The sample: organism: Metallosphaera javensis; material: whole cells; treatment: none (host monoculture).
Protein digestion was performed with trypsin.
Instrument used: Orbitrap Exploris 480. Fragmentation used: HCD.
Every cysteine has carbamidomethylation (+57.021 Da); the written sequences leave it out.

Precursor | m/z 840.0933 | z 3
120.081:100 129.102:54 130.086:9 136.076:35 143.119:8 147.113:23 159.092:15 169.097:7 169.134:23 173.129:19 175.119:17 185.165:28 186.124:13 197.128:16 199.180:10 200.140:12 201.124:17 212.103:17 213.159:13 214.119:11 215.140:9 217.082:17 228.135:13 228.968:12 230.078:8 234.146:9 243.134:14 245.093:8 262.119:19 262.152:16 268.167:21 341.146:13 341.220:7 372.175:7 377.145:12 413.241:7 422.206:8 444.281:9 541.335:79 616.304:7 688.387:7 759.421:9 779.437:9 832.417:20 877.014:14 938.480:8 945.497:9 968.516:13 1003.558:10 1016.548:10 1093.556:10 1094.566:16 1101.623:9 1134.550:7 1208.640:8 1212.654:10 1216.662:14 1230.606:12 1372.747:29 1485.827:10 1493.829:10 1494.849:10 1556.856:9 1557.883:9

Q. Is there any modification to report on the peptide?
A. No modifications to list.

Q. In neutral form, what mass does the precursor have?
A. 2517.258 Da, obtained as 3 × (m/z − 1.00728).

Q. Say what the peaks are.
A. 120.081 = immonium F, 129.102 = y1-H2O, 130.086 = y1-NH3, 147.113 = y1, 234.146 = y2, 245.093 = b2-NH3, 262.119 = b2, 268.167 = int. PVA, 341.220 = int. VAIG, 377.145 = b3, 444.281 = y4, 541.335 = y5, 877.014 = y17^2+, 1101.623 = y10, 1134.550 = b22-NH3^2+, 1216.662 = y11, 1372.747 = y13, 1485.827 = y14, 1556.856 = y15

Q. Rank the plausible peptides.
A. FNDSMGNPVAIGVDFGDKIPPLSK
Confidence: 99%